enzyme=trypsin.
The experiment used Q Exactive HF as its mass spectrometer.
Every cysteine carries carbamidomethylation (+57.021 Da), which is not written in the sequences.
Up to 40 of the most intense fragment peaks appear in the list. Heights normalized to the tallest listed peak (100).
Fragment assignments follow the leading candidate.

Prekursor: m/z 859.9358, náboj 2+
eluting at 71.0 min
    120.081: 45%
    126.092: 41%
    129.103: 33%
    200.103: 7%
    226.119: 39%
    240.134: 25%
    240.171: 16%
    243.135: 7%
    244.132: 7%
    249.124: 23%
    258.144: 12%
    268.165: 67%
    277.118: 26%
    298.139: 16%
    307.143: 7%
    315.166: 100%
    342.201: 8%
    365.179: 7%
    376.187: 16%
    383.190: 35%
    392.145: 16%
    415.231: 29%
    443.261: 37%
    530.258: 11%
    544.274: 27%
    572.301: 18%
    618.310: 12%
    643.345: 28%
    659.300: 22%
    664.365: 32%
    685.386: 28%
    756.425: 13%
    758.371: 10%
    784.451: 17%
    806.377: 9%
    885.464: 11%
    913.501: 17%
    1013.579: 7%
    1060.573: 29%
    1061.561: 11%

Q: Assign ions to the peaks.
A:
- 315.166: y3 +PQA
- 443.261: y4 +K
- 572.301: y5 +E
- 685.386: y6 +I
- 784.451: y7 +V
- 913.501: y8 +E
- 1060.573: y9 +F
- 664.365: y11²⁺ +PK[+42.0106]
- 277.118: b2 +FE
- 392.145: b3 +D
- 659.300: b5 +PK[+42.0106]
- 806.377: b6 +F
- 200.103: y2-H2O
- 298.139: y3-NH3
- 249.124: a2
- 226.119: internal-PQ
- 240.134: internal-EK-H2O
- 240.171: internal-PK[+42.0106]-CO
- 243.135: internal-IE
- 258.144: internal-EK
- 268.165: internal-PK[+42.0106]
- 342.201: internal-EVI
- 376.187: internal-FEV
- 383.190: internal-DPK[+42.0106]
- 415.231: internal-PK[+42.0106]F
- 530.258: internal-DPK[+42.0106]F
- 544.274: internal-PK[+42.0106]FE
- 643.345: internal-PK[+42.0106]FEV
- 756.425: internal-PK[+42.0106]FEVI
- 120.081: F immonium
- 126.092: K(ac)-NH3 immonium

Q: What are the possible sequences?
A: FEDPK[+42.0106]FEVIEKPQA
Probability: 0.99

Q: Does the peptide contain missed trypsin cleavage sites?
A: Missed cleavages: none.

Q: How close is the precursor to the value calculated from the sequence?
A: From the calculated m/z, 859.9354, an error of +0.4 ppm follows.